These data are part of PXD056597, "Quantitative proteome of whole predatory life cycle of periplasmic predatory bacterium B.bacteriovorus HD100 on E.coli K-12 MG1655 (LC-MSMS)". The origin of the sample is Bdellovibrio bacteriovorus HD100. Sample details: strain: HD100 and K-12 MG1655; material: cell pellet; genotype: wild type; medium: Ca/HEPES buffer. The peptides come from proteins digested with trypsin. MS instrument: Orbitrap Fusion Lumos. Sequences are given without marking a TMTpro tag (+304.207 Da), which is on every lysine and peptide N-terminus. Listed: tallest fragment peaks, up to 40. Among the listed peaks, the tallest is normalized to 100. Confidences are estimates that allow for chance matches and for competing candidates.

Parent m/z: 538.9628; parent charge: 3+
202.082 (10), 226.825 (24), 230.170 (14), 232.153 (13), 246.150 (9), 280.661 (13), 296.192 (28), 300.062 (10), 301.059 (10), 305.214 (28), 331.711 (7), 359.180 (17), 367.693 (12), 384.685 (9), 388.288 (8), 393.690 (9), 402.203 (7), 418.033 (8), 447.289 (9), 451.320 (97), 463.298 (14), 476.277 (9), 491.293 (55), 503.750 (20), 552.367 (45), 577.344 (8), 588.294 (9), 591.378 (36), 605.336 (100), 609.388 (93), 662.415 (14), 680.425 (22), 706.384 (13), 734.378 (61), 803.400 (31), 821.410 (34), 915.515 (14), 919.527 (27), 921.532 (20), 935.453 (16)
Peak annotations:
y1 +K	451.32
y2 +T	552.37
y3 +G	609.39
y4 +A	680.43
b1 +W	491.29
b2 +N	605.34
b3 +E	734.38
b4 +S	821.41
b5 +N	935.45
y3-H2O	591.38
y3-H2O^2+	296.19
y4-H2O	662.42
y4-H2O^2+	331.71
b4-H2O	803.40
a1	463.30
a2	577.34
a3	706.38
int SN	202.08
whole tag	305.21
Sequences that fit:
1. WNESNAGTK - confident, 99%
Chemical formula: C58[13C]14H113N15[15N]4O22 | Monoisotopic mass: 1613.8659 Da | Error: +0.4 ppm | Backbone bonds with an ion: 8 of 8 | Protein: Bdellovibrio beta-sandwich domain-containing protein (Bd1859, Q6MLZ4) | Residues: 307-315 | Neutral mass: 1613.867 Da | Stretches of unproven order: none